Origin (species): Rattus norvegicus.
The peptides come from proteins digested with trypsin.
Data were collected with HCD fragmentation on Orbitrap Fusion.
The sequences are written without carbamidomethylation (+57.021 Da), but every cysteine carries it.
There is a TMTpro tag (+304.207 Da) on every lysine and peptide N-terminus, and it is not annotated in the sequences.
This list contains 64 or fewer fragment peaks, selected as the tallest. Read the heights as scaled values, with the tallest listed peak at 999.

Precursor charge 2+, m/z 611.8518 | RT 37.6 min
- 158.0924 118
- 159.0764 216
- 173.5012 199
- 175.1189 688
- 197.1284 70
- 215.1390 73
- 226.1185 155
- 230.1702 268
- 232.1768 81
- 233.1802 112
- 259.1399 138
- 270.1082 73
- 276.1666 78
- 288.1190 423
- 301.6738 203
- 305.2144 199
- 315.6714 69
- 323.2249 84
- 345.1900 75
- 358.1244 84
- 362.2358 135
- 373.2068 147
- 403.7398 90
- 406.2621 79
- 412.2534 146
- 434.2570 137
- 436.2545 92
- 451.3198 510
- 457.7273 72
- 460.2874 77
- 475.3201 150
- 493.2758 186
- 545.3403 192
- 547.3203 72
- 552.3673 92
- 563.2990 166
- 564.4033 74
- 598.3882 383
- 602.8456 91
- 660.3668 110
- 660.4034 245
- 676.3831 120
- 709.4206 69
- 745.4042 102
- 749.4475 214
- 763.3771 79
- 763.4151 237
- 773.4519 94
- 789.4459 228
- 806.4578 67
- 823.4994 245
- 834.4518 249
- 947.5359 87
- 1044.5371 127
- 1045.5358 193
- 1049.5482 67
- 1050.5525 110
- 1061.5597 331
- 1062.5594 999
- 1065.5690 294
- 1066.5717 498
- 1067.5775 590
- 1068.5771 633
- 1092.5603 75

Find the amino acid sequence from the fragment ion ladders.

The precursor ion (m/z 611.8518, charge 2+) has a neutral mass of 1221.689 Da.

y series, reading in from the C-terminus, initial value water plus a proton (19.018):
y1 175.1189: +156.1011 = R
y2 276.1666: +101.0477 = T
y4 460.2874: +184.1208 = a gap (could be A + L/I, in either order)
y5 547.3203: +87.0329 = S
y6 660.4034: +113.0831 = L/I
y7 789.4459: +129.0425 = E
Remaining mass between the last y ion and MH+: 433.25 = E with the terminal +304.21

From a start of one proton (1.007), the b ions read from the N-terminal end:
b1 434.2570: +433.2497 = E with the terminal +304.21
b2 563.2990: +129.0420 = E
b3 676.3831: +113.0841 = L/I
b4 763.4151: +87.0320 = S
b5 834.4518: +71.0367 = A
b6 947.5359: +113.0841 = L/I
What remains between the final b ion and the whole peptide (MH+, less water)? 257.15 = a gap (could be R + T, in either order)

The matched peptide reads EELSALTR and has a calculated mass of 1221.689 Da. The mass differences alone cannot distinguish L from I.

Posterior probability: 0.99
Fragment annotation: y1 (175.1189); y2 (276.1666); y4 (460.2874); y5 (547.3203); y6 (660.4034); y7 (789.4459); b1 (434.2570); b2 (563.2990); b3 (676.3831); b4 (763.4151); b5 (834.4518); b6 (947.5359); y1-NH3 (158.0924); y2-NH3 (259.1399); b4-H2O (745.4042); a1 (406.2621); a5 (806.4578); prec-H2O(2+) (602.8456); int. SALT (373.2068); intact tag (305.2144)